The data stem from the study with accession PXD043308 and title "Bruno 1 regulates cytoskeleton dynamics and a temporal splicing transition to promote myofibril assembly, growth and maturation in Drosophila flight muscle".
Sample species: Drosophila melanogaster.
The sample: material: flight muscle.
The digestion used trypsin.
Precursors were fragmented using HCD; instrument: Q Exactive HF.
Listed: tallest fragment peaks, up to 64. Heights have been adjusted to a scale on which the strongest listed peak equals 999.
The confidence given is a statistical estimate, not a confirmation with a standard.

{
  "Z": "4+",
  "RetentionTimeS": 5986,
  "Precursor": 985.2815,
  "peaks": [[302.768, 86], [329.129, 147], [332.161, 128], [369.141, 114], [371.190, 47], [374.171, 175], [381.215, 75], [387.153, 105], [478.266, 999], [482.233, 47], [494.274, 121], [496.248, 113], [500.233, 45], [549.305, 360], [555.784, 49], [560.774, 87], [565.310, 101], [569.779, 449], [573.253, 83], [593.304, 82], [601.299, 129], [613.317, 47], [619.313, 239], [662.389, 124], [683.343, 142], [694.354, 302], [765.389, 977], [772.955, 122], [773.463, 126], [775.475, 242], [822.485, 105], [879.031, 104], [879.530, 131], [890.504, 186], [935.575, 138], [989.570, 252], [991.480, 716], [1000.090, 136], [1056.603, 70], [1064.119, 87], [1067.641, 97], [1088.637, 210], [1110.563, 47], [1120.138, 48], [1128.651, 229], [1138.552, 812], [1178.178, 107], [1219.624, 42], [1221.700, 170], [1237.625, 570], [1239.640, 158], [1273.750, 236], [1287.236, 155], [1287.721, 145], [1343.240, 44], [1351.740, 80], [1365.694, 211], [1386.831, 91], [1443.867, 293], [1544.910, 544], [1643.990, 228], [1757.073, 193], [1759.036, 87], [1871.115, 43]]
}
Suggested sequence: TAAIHAEAPEFVQMSVEQEILVTGIK[Carbamidomethyl]VVDLLAPYAK
Conf.: highly likely, 90%
Alternative assignments: none found
Calculated mass: 3937.0911 Da | Explained intensity: 90% | Backbone bonds with an ion: 28 of 35 | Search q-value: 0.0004 | Source protein: ATP synthase subunit beta, mitochondrial (ATPsynbeta, Q05825) | Protein positions: 140-175 | Observed mass: 3937.097 Da
Matched peaks: 381.215 -> y3, 478.266 -> y4, 549.305 -> y5, 662.389 -> y6, 775.475 -> y7, 890.504 -> y8, 989.570 -> y9, 1088.637 -> y10, 1273.750 -> y11, 1386.831 -> y12, 1443.867 -> y13, 1544.910 -> y14, 772.955 -> y14 2+, 1643.990 -> y15, 822.485 -> y15 2+, 1757.073 -> y16, 879.031 -> y16 2+, 935.575 -> y17 2+, 1000.090 -> y18 2+, 1064.119 -> y19 2+, 1128.651 -> y20 2+, 1178.178 -> y21 2+, 1221.700 -> y22 2+, 1287.236 -> y23 2+, 494.274 -> b5, 565.310 -> b6, 694.354 -> b7, 765.389 -> b8, 991.480 -> b10, 496.248 -> b10 2+, 1138.552 -> b11, 569.779 -> b11 2+, 1237.625 -> b12, 619.313 -> b12 2+, 1365.694 -> b13, 683.343 -> b13 2+, 1120.138 -> y20-NH3 2+, 560.774 -> b11-H2O 2+, 1219.624 -> b12-H2O, 1110.563 -> a11, 332.161 -> APY internal, 369.141 -> EQE-H2O internal, 371.190 -> QEI internal, 374.171 -> PEF internal, 387.153 -> EQE internal, 500.233 -> EQEI internal, 601.299 -> PEFVQ internal, 773.463 -> y14 2+ M+1, 879.530 -> y16 2+ M+1